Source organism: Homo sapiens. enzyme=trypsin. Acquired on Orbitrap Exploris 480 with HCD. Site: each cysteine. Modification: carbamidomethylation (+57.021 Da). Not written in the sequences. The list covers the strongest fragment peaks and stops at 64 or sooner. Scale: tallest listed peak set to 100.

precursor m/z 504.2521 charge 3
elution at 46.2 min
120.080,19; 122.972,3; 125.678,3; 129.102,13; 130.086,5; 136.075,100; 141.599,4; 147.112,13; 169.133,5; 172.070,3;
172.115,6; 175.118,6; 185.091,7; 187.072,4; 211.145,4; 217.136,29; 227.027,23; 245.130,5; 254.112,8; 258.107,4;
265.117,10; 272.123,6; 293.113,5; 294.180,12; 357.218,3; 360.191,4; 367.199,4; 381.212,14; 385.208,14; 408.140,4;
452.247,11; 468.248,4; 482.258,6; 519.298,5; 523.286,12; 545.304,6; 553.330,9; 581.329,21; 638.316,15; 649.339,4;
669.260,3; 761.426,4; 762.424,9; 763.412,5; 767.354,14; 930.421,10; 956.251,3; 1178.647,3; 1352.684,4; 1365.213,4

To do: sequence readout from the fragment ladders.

Converting the precursor at m/z 504.2521 (3+) to neutral mass gives 1509.734 Da.

y series | from C-terminus | start H2O + H+ (19.018):
y1 147.112: +128.094 = K
y2 294.180: +147.068 = F
y3 381.212: +87.032 = S
y4 452.247: +71.035 = A
y5 523.286: +71.039 = A
y6 638.316: +115.030 = D
y7 767.354: +129.038 = E
y8 930.421: +163.067 = Y
Difference between MH+ and the last y ion: 580.32 = a gap of unknown composition

b series, reading in from the N-terminus, initial value a proton (1.007):
b2 211.145: +210.138 = a gap, perhaps L/I + P
b4 385.208: +174.063 = tentatively S + S
b5 482.258: +97.050 = P
b6 581.329: +99.071 = V

Sequence with mass gaps: [210.138][174.063]PVYEDAASFK.

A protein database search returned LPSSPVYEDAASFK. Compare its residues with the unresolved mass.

210.138: LP, 210.137 by calculation
174.063: SS, 174.064 by calculation
Peptide mass: 1509.735 Da (calculated).

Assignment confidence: 0.99
What each peak is: 136.075 [immonium Y] | 581.329 [b6] | 120.080 [immonium F] | 638.316 [y6] | 385.208 [b4] | 381.212 [y3] | 767.354 [y7] | 147.112 [y1] | 129.102 [y1-H2O] | 523.286 [y5] | 294.180 [y2] | 452.247 [y4] | 930.421 [y8] | 265.117 [int. YE-CO] | 553.330 [a6] | 254.112 [int. PSS-H2O] | 185.091 [int. PS] | 482.258 [b5] | 272.123 [int. PSS] | 130.086 [y1-NH3] | 293.113 [int. YE] | 187.072 [int. DA] | 360.191 [int. PVY] | 211.145 [b2] | 408.140 [int. YED] | 258.107 [int. DAA] | 367.199 [b4-H2O]